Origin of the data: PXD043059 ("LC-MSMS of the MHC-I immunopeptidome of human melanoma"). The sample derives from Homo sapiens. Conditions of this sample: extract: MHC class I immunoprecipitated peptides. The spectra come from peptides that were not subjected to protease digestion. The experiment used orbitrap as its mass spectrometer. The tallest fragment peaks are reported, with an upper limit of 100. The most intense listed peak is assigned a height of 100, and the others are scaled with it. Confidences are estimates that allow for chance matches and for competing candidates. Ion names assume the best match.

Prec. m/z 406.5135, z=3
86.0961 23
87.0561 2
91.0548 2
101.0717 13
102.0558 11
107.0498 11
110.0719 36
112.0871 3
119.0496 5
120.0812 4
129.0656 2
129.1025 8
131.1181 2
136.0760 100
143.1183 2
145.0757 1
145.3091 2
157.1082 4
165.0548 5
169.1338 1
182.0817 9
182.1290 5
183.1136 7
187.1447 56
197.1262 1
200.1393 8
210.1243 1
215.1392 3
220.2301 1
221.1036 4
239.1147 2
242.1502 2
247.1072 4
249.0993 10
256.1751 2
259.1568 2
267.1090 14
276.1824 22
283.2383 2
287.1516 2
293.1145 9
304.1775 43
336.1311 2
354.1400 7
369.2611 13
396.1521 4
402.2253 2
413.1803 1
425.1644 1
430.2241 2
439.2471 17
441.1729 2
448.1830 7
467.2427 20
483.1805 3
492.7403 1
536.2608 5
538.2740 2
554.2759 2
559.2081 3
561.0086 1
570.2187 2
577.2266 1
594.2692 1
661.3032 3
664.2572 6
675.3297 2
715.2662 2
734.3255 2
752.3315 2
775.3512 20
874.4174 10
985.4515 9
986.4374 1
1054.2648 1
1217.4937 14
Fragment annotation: 182.0817: y(1), 448.1830: y(3), 577.2266: y(4), 664.2572: y(5), 304.1775: b(2), 467.2427: b(3), 554.2759: b(4), 293.1145: y(2)-H2O, 287.1516: b(2)-NH3, 536.2608: b(4)-H2O, 752.3315: b(6)-H2O, 276.1824: a(2), 439.2471: a(3), 239.1147: int(EH-CO), 249.0993: int(EH-H2O), 267.1090: int(EH), 336.1311: int(SEH-H2O), 354.1400: int(SEH), 396.1521: int(EHE), 441.1729: int(SSEH), 102.0558: imm. E, 110.0719: imm. H, 112.0871: imm. R-NH3, 120.0812: imm. F, 136.0760: imm. Y
Top hit: RFYSSEHEY (0.99)
Molecular formula: C55H72N14O18
Calculated mass: 1216.5149 Da
Precursor mass error: +3.1 ppm
Intensity explained: 55%
Cleavages seen: 6 of 8
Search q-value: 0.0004
Protein: UBX domain-containing protein 2B (UBXN2B, Q14CS0)
Order not shown by the fragments: R1-F2, H7-E8